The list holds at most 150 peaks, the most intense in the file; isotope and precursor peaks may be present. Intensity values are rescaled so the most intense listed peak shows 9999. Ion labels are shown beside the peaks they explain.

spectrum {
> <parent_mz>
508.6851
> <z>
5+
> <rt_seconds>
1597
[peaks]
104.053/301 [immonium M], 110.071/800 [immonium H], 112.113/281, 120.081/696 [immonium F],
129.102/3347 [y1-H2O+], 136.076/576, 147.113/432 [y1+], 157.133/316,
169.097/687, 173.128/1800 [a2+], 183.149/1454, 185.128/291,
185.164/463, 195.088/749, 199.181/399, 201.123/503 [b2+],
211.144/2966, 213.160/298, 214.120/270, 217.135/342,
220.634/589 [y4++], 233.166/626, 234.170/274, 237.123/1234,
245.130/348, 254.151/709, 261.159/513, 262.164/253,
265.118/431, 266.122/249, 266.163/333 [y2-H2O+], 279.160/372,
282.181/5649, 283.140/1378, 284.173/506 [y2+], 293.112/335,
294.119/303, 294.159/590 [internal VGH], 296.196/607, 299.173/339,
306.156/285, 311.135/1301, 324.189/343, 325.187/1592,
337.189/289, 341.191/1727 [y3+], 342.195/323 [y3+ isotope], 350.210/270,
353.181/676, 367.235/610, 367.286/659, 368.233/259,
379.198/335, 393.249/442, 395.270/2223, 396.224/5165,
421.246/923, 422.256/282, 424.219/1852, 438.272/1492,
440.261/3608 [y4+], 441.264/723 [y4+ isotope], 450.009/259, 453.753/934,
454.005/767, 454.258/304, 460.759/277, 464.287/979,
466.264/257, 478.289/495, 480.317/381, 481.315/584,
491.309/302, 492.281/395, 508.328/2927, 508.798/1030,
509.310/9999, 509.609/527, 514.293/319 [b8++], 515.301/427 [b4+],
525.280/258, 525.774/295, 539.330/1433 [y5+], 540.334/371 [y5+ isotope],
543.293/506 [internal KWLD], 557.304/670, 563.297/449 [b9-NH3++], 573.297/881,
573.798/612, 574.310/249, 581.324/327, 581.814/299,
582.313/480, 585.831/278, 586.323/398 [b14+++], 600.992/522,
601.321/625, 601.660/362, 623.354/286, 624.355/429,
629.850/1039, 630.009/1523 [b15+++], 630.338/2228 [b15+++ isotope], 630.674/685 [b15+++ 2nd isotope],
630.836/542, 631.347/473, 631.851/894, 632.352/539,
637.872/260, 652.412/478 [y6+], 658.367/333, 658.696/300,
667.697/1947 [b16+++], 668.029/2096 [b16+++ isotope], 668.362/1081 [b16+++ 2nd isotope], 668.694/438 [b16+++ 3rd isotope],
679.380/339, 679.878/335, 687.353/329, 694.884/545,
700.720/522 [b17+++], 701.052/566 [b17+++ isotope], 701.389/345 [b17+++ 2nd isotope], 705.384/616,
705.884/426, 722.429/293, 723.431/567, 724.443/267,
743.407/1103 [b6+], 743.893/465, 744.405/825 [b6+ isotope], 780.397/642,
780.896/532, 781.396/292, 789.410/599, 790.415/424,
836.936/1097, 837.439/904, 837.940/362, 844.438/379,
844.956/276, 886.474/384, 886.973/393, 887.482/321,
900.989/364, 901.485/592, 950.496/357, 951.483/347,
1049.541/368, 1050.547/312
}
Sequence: SLKWLDQRDKNKPFMLVVGHK [very high]
PTMs: none; Molecular formula: C116H187N33O29S; Precursor error: -0.1 ppm; Explained intensity: 28%; Neutral mass: 2538.389 Da; Residues whose order the peaks leave open: S1-L2, K3-W4, L5-D6, Q7-R8, D9-F14

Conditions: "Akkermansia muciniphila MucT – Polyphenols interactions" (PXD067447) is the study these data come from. organism=Akkermansia muciniphila ATCC BAA-835. Sample conditions: strain: MucT (ATCC BAA-835); material: cells; medium: basal medium; treatment: vehicle control; time: 12 h. The digesting enzyme was trypsin. Tandem mass spectra were obtained on Orbitrap Exploris 480 by means of HCD fragmentation.